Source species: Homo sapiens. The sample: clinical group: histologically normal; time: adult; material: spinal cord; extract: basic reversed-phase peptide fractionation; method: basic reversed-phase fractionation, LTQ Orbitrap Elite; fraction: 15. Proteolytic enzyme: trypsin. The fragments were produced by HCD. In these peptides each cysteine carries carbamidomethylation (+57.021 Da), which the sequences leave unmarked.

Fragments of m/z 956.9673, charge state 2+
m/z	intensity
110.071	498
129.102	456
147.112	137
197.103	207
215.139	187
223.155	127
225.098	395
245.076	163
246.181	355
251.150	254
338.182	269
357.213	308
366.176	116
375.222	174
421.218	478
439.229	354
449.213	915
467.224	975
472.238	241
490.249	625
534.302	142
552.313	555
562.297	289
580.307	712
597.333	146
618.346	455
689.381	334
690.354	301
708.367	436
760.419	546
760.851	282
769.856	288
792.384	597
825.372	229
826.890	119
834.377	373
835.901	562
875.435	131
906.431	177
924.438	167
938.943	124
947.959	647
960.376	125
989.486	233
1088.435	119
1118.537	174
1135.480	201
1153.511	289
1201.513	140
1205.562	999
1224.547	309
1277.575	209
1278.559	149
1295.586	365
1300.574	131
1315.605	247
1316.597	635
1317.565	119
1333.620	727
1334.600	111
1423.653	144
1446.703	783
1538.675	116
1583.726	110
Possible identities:
#1 ELSHLQSENDAAKDEVK - near certain, 99%
Mods: none; Calculated monoisotopic mass: 1911.9174 Da; Matched intensity: 88%; Cleavages seen: 14 of 16; Protein match: Kinesin heavy chain isoform 5A (KIF5A, Q12840); Organism: Homo sapiens; Measured neutral mass: 1911.920 Da
Annotated peaks:
110.071  imm. H
129.102  y1-H2O
147.112  y1
197.103  int. SH-CO
215.139  a2
223.155  int. HL-CO
225.098  int. SH
245.076  int. DE
246.181  y2
251.150  int. HL
338.182  int. LSH
357.213  y3-H2O
375.222  y3
439.229  a4
449.213  b4-H2O
467.224  b4
472.238  y4-H2O
490.249  y4
552.313  a5
562.297  b5-H2O
580.307  b5
618.346  y5
689.381  y6
690.354  b6-H2O
708.367  b6
760.419  y7
760.851  b14-H2O(2+)
769.856  b14(2+)
792.384  y14(2+)
825.372  b15-H2O(2+)
826.890  y15-H2O(2+)
834.377  b15(2+)
835.901  y15(2+)
906.431  b8-H2O
924.438  b8
947.959  prec-H2O(2+)
989.486  y9
1118.537  y10
1153.511  b10
1205.562  y11
1224.547  b11
1277.575  b12-H2O
1278.559  b12-NH3
1295.586  b12
1315.605  y12-H2O
1316.597  y12-NH3
1333.620  y12
1446.703  y13